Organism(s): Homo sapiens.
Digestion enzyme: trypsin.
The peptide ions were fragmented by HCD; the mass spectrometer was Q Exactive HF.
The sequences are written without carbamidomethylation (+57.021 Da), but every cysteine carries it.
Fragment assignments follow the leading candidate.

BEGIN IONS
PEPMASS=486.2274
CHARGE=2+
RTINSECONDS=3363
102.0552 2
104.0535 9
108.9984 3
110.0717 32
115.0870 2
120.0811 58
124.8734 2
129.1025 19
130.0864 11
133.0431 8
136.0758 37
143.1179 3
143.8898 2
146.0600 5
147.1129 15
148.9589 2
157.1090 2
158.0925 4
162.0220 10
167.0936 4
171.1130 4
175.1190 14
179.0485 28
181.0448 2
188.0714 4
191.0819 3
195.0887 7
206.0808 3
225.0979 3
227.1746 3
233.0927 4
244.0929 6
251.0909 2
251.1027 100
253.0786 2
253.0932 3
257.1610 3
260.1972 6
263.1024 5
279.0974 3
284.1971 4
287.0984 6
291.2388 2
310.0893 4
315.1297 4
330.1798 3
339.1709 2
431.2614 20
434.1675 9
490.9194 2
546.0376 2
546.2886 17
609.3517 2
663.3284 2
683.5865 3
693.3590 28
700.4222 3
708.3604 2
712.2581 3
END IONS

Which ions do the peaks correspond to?
y1 +K 147.1129
y2 +L 260.1972
y4 +GN 431.2614
y5 +D 546.2886
y6 +F 693.3590
b2 +DY 279.0974
b6 712.2581
y1-H2O 129.1025
y1-NH3 130.0864
a2 251.1027
internal FD 263.1024
internal DGN 287.0984
internal FDGN 434.1675
immonium F 120.0811
immonium Y 136.0758

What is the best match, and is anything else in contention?
DYFDGNLK - 98%

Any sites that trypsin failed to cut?
No missed sites.

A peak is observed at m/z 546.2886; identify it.
The peak at m/z 546.2886 is assigned to y5, which represents the last 5 residues (DGNLK), charge 1+.